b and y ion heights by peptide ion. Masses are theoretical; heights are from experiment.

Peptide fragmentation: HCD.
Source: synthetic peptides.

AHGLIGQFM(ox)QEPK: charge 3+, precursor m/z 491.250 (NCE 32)
147.113 146 y1+
209.103 401 b2+
244.166 999 y2+
266.125 461 b3+
275.161 28 b6++
324.655 62 y5++
339.190 22 b7++
373.208 93 y3+
379.209 804 b4+
398.189 198 y6++
412.724 32 b8++
486.242 28 b9++
492.293 707 b5+
501.267 324 y4+
547.271 23 y9++
549.314 381 b6+
614.793 14 b11++
648.302 580 y5+
677.373 560 b7+
795.371 526 y6+
824.441 145 b8+
923.429 16 y7+
980.451 46 y8+

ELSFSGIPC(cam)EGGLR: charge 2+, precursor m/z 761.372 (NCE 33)
175.119 28 y1+
243.134 64 b2+
288.203 3 y2+
330.166 39 b3+
345.224 4 y3+
394.690 47 y7++
402.246 63 y4+
451.232 3 y8++
477.234 3 b4+
531.289 18 y5+
621.288 21 b6+
691.319 24 y6+
734.372 7 b7+
788.372 999 y7+
901.456 45 y8+
958.477 188 y9+
1045.510 221 y10+
1192.578 71 y11+
1279.610 109 y12+

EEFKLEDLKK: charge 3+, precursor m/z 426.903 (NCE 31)
147.113 452 y1+
194.650 999 y3++
252.163 173 y4++
259.092 56 b2+
275.208 383 y2+
316.684 44 y5++
373.226 193 y6++
388.292 285 y3+
437.274 518 y7++
503.319 545 y4+
510.808 739 y8++
566.798 190 b9++
575.329 88 y9++
632.361 303 y5+
745.445 494 y6+